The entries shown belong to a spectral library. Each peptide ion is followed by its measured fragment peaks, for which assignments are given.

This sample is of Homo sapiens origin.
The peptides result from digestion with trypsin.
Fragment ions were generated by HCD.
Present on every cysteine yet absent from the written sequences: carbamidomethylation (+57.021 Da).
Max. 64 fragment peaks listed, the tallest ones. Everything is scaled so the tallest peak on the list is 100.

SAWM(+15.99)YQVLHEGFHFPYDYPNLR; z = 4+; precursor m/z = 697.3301
peak(110.0721, 25) immonium H
peak(120.0815, 22) immonium F
peak(131.0822, 53) a_2+
peak(136.0764, 13) immonium Y
peak(159.0772, 26) b_2+
peak(159.0923, 56) immonium W
peak(170.0602, 6)
peak(175.0872, 21)
peak(175.1196, 10) y_1+
peak(233.1295, 15)
peak(253.0985, 15)
peak(258.1245, 9) int(AW)
peak(292.1301, 10) int(YQ)
peak(334.1226, 10) int(WM(+15.99))
peak(345.1580, 5) b_3+
peak(376.1515, 6) int(PYD)
peak(499.3012, 25) y_4+
peak(519.2584, 56) y_8++
peak(556.2734, 9)
peak(592.7935, 13) y_9++
peak(615.7981, 9)
peak(629.7963, 10)
peak(637.5536, 7)
peak(653.5604, 7)
peak(653.8079, 13)
peak(654.0585, 8)
peak(657.8112, 7) y_20++++
peak(658.0594, 11) y_20++++ isotope
peak(658.3129, 13) y_20++++ 2nd isotope
peak(662.3657, 58) y_5+
peak(705.6808, 7)
peak(708.8314, 10)
peak(711.3514, 6) y_17+++
peak(714.3233, 11)
peak(722.8306, 9)
peak(723.3321, 11)
peak(763.3693, 8) y_12++
peak(765.7035, 8) y_18+++
peak(766.0427, 18) y_18+++ isotope
peak(777.3906, 24) y_6+
peak(787.8586, 7)
peak(793.7195, 7)
peak(796.3627, 8)
peak(802.3762, 7)
peak(809.3943, 7)
peak(810.0571, 8)
peak(814.7172, 11) y_19+++
peak(815.0510, 23) y_19+++ isotope
peak(827.8858, 7) y_13++
peak(867.5488, 13)
peak(871.0768, 8)
peak(876.7464, 7) y_20+++
peak(877.7495, 8)
peak(896.4111, 20) y_14++
peak(940.4568, 17) y_7+
peak(952.9655, 12) y_15++
peak(1002.4929, 8) y_16++
peak(1003.0013, 12) y_16++ isotope
peak(1037.5100, 100) y_8+
peak(1058.5204, 8)
peak(1067.0244, 6)
peak(1148.0605, 6) y_18++
peak(1148.5702, 12) y_18++ isotope
peak(1184.5806, 12) y_9+
Estimated confidence: 99%

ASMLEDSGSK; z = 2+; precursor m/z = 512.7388
peak(115.0885, 3)
peak(122.0833, 10)
peak(126.6958, 3)
peak(129.1045, 22) y_1-H2O+
peak(131.0833, 11) a_2+
peak(134.5848, 3)
peak(136.0777, 6)
peak(143.0836, 8)
peak(147.1147, 8) y_1+
peak(159.0783, 21) b_2+
peak(169.1359, 4)
peak(175.1212, 8)
peak(191.0871, 9)
peak(191.5480, 4)
peak(197.1307, 8)
peak(217.1390, 18)
peak(225.1127, 41)
peak(227.1773, 4)
peak(231.1008, 4)
peak(243.1345, 6) int(LE)
peak(247.1099, 7)
peak(252.1472, 4)
peak(264.1377, 5)
peak(270.1392, 4)
peak(272.1097, 21) b_3-H2O+
peak(310.9704, 6)
peak(378.2023, 21) y_4+
peak(493.2312, 26) y_5+
peak(503.3013, 8)
peak(503.7556, 6)
peak(604.2657, 9) y_6-H2O+
peak(622.2753, 83) y_6+
peak(632.3509, 10)
peak(733.3922, 8)
peak(735.3598, 100) y_7+
peak(747.0217, 6)
peak(866.3994, 48) y_8+
peak(944.9153, 6)
peak(953.4334, 7) y_9+
peak(1011.4802, 7)
Estimated confidence: 99%

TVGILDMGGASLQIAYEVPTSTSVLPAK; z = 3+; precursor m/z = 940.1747
peak(129.1029, 3) y_1-H2O+
peak(136.0763, 10) immonium Y
peak(147.1135, 4) y_1+
peak(171.1136, 4) int(GI)
peak(173.1293, 12) a_2+
peak(199.1086, 3) int(PT)
peak(201.1244, 9) b_2+
peak(207.1139, 4) int(AY-CO)
peak(235.1088, 6) int(AY)
peak(258.1463, 10) b_3+
peak(293.1145, 11) int(YE)
peak(315.2040, 26) y_3+
peak(343.2358, 8) a_4+
peak(353.2206, 2) b_4-H2O+
peak(364.1519, 4) int(AYE)
peak(369.1785, 3)
peak(371.2308, 9) b_4+
peak(387.1879, 2) int(PTST)
peak(392.1818, 3) int(YEV)
peak(399.2256, 3) int(GILD)
peak(428.2885, 11) y_4+
peak(466.3055, 3) b_5-H2O+
peak(484.3159, 3) b_5+
peak(500.7899, 17) y_10++
peak(537.2683, 2)
peak(550.3262, 2) y_11++
peak(550.8260, 2) y_11++ isotope
peak(555.2792, 7)
peak(573.2900, 5) int(PTSTSV)
peak(581.3330, 3) b_6-H2O+
peak(599.3508, 4)
peak(613.3177, 4)
peak(614.4019, 3)
peak(622.3257, 4)
peak(650.3562, 4)
peak(658.3828, 4)
peak(662.3662, 3)
peak(668.3642, 7)
peak(670.3635, 2)
peak(686.3738, 9)
peak(698.3916, 3)
peak(705.3807, 3)
peak(712.3734, 3) b_7-H2O+
peak(714.3828, 3)
peak(715.4442, 4) y_7+
peak(730.3813, 4) b_7+
peak(787.4119, 3) b_8+
peak(802.4741, 6) y_8+
peak(861.4479, 3)
peak(873.4120, 3)
peak(903.5178, 7) y_9+
peak(933.4750, 8)
peak(982.5646, 3) y_10-H2O+
peak(1000.5719, 100) y_10+
peak(1037.5120, 6)
peak(1043.5219, 3)
peak(1099.6398, 13) y_11+
peak(1115.5793, 5) b_12+
peak(1225.6294, 4) b_13-H2O+
peak(1228.6815, 11) y_12+
peak(1243.6404, 6) b_13+
peak(1391.7473, 11) y_13+
peak(1427.7628, 3) b_15+
peak(1462.7878, 4) y_14+
Estimated confidence: 99%

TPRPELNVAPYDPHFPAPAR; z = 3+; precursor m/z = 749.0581
peak(110.0719, 9) immonium H
peak(166.0615, 10)
peak(169.0976, 2) int(AP)
peak(175.1194, 9) y_1+
peak(203.9059, 3)
peak(203.9151, 7)
peak(203.9205, 4)
peak(207.1244, 9) int(PH-CO)
peak(210.0258, 2)
peak(233.1286, 3)
peak(235.1193, 64) int(PH)
peak(285.1350, 4) int(HF)
peak(343.2090, 4) y_3+
peak(355.2089, 3) b_3+
peak(376.1505, 18) int(PYD)
peak(382.1877, 11) int(PHF)
peak(398.2171, 6) y_7++
peak(403.2092, 3)
peak(404.7197, 9) b_7++
peak(414.2461, 3) y_4+
peak(437.7371, 2)
peak(440.2571, 3)
peak(446.7436, 46) y_8++
peak(447.1879, 3) int(APYD)
peak(454.2538, 7) b_8++
peak(489.7725, 4) b_9++
peak(494.2739, 1) y_5-NH3+
peak(511.2997, 100) y_5+
peak(581.3037, 3) b_5+
peak(582.2683, 2)
peak(610.2632, 3) int(PYDPH)
peak(634.3159, 16) y_11++
peak(658.3686, 54) y_6+
peak(669.8334, 2) y_12++
peak(694.3905, 5) b_6+
peak(718.3687, 1)
peak(734.3817, 2)
peak(757.3314, 2) int(PYDPHF)
peak(764.4073, 2)
peak(780.4038, 3)
peak(785.3951, 2) b_14-H2O++
peak(794.4011, 8) b_14++
peak(795.4308, 9) y_7+
peak(808.4330, 36) b_7+
peak(854.4377, 2)
peak(867.9359, 6) b_15++
peak(879.5078, 5) a_8+
peak(892.4807, 46) y_8+
peak(906.5170, 2)
peak(907.5018, 15) b_8+
peak(934.5114, 5)
peak(950.5436, 6) a_9+
peak(978.5389, 44) b_9+
peak(1007.5079, 5) y_9+
peak(1170.5721, 4) y_10+
peak(1238.6550, 3) b_11+
peak(1267.6244, 30) y_11+
peak(1309.6552, 8)
peak(1338.6588, 3) y_12+
peak(1353.6823, 66) b_12+
Estimated confidence: 99%